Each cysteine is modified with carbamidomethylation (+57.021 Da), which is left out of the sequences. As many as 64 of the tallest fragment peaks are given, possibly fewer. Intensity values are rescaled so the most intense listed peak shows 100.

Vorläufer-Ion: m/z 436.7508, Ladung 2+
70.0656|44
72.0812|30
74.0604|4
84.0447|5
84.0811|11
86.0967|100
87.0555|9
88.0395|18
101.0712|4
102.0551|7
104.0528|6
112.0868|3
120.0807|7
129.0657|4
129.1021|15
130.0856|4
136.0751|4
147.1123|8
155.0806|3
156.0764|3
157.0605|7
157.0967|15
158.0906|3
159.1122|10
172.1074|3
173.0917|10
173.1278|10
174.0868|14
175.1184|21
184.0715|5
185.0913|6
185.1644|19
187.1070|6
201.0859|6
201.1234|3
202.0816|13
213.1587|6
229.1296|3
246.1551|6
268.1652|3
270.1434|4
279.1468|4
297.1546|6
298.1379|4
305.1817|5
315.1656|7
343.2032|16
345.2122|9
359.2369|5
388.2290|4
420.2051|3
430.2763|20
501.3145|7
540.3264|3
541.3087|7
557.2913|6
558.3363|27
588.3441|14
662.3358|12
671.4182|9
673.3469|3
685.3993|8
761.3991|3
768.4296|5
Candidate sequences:
1. NSIQAIAR - near certain
Chemical formula: C36H65N13O12
Mass error: -0.6 ppm
Backbone bonds with an ion: 6 of 7
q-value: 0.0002
Source protein: ISWI chromatin-remodeling complex ATPase ISW1 (ISW1, P38144)
Protein positions: 905-912
Neutral mass: 871.487 Da
Peak identities: 175.1184: y1 +R | 246.1551: y2 +A | 359.2369: y3 +I | 430.2763: y4 +A | 558.3363: y5 +Q | 671.4182: y6 +I | 202.0816: b2 +NS | 315.1656: b3 +I | 158.0906: y1-17 | 229.1296: y2-17 | 541.3087: y5-17 | 184.0715: b2-18 | 297.1546: b3-18 | 298.1379: b3-17 | 87.0555: a1 | 174.0868: a2 | 84.0447: Q-17 immonium | 86.0967: L/I immonium | 101.0712: Q immonium | 112.0868: R-17 immonium
Apparently also in the isolation window: IVLEDGTK [z=2] - 147.1123: y1 | 213.1587: b2 | 305.1817: y3 | 420.2051: y4 | 662.3358: y6 | 761.3991: y7

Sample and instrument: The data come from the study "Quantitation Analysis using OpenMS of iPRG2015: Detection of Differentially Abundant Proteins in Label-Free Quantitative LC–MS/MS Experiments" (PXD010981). Organism(s): Saccharomyces cerevisiae. Benchmark study testing how statistical analysis affects the detection of differentially abundant proteins in label-free LC-MS/MS. Four samples with a constant yeast tryptic digest background were spiked with six proteins at different known amounts, and each sample was analysed in three acquisitions. This project holds the OpenMS analysis exported to mzTab. Sample details: strain: S288c (ATCC 204508); material: tryptic digest of whole cells with spiked-in protein digests; spike-in mixture: sample 1. Digested with trypsin. Mass spectrometer: Q Exactive. Fragmentation method: HCD.